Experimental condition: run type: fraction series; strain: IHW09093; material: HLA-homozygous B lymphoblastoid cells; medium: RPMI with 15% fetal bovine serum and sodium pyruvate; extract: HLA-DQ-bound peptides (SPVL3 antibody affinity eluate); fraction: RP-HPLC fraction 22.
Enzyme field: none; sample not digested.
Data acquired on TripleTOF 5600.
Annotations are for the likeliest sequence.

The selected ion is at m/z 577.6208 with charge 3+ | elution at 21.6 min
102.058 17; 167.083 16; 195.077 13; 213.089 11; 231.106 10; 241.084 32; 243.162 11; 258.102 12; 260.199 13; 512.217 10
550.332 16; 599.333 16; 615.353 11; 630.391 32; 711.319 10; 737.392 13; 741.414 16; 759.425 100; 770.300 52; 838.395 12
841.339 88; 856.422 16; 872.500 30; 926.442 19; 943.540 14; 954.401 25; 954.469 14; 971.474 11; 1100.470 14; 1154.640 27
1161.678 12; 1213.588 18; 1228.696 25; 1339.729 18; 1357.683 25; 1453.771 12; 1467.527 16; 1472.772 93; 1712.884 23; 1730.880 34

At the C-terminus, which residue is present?
K, lysine.

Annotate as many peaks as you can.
[(260.199, "y2 +LK"), (630.391, "y5 +EQL"), (759.425, "y6 +E"), (872.500, "y7 +L"), (943.540, "y8 +A"), (550.332, "y9²⁺ +R"), (1228.696, "y10 +E"), (1472.772, "y12 +DE"), (741.414, "y6-H2O"), (1339.729, "y11-H2O"), (241.084, "b2-H2O"), (770.300, "b6-H2O"), (841.339, "b7-H2O"), (954.401, "b8-H2O"), (102.058, "a1"), (231.106, "a2")]

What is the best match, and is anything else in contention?
1. EEDEERALEEQLLK [almost certain]

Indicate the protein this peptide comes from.
Cysteine-rich hydrophobic domain-containing protein 2 (CHIC2, Q9UKJ5), residues 11 to 24.

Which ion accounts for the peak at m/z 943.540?
mz=943.540; ion=y8; description=the last 8 residues (ALEEQLLK), charge 1+

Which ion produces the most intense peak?
The m/z 759.425 peak is y6, meaning the last 6 residues (EEQLLK), charge 1+.